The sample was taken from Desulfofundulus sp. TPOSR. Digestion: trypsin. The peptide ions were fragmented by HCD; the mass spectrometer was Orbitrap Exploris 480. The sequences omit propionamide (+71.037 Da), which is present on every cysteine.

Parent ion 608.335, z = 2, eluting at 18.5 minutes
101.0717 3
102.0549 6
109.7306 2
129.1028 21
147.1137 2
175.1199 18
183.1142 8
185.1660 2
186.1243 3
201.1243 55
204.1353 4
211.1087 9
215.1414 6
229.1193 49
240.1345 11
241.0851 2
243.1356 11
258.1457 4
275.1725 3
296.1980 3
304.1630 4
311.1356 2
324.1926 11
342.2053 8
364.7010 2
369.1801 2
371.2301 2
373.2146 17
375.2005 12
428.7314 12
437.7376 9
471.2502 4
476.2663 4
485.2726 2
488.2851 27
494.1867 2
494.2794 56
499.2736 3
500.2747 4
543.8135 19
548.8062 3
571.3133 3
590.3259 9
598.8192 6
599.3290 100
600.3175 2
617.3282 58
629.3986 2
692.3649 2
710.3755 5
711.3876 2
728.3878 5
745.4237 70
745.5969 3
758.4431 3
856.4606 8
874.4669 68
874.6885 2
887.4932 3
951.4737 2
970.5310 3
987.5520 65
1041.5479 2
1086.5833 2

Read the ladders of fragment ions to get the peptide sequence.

The precursor m/z of 608.335 at charge 2+ translates to a neutral mass of 1214.655 Da.

y-ion series, C-terminus onward, starting at 19.018 (water plus a proton):
y1 175.1199: +156.1021 = R
y2 304.1630: +129.0431 = E
y3 375.2005: +71.0375 = A
y4 488.2851: +113.0846 = L/I
y5 617.3282: +129.0431 = E
y6 745.4237: +128.0955 = K
y7 874.4669: +129.0432 = E
y8 987.5520: +113.0851 = L/I
Step from the last y ion to MH+: 228.11 = a gap that may be D + L/I, or E + V, or M + P (this step gives no order)

Reading the b ions from the N-terminus, with a proton (1.007) as the start:
b2 229.1193: +228.1120 = a gap that may be D + L/I, or E + V, or M + P (this step gives no order)
b3 342.2053: +113.0860 = L/I
b4 471.2502: +129.0449 = E
b6 728.3878: +257.1376 = a gap that may be E + K, or R + T (this step gives no order)
b(n) 1041.5479: +313.1601 = a gap of unknown composition
From the final b ion to the full peptide (MH+, water subtracted): 156.10 = R

Sequence with mass gaps: <gap 228.1120>LEKELAER. Any L could be I.

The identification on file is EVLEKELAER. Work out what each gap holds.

Gap 228.1120 -> EV (228.111)
Whole peptide: calculated 1214.651 Da, measured 1214.655.

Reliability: 99%
What each peak is: 175.1199 -> y1 | 304.1630 -> y2 | 375.2005 -> y3 | 488.2851 -> y4 | 617.3282 -> y5 | 745.4237 -> y6 | 373.2146 -> y6²⁺ | 874.4669 -> y7 | 437.7376 -> y7²⁺ | 987.5520 -> y8 | 494.2794 -> y8²⁺ | 543.8135 -> y9²⁺ | 229.1193 -> b2 | 342.2053 -> b3 | 471.2502 -> b4 | 728.3878 -> b6 | 364.7010 -> b6²⁺ | 1041.5479 -> b9 | 856.4606 -> y7-H2O | 428.7314 -> y7-H2O²⁺ | 970.5310 -> y8-NH3 | 485.2726 -> y8-H2O²⁺ | 211.1087 -> b2-H2O | 324.1926 -> b3-H2O | 710.3755 -> b6-H2O | 102.0549 -> a1 | 201.1243 -> a2 | 215.1414 -> internal-LE-CO | 240.1345 -> internal-EK-H2O | 243.1356 -> internal-LE | 258.1457 -> internal-EK | 371.2301 -> internal-LEK | 500.2747 -> internal-LEKE
Another precursor seems to contribute: QAQEELQLAGK, 2+, precursor 607.82. Ions: 147.1137 -> y1 | 204.1353 -> y2 | 275.1725 -> y3 | 629.3986 -> y6 | 758.4431 -> y7 | 887.4932 -> y8 | 1086.5833 -> y10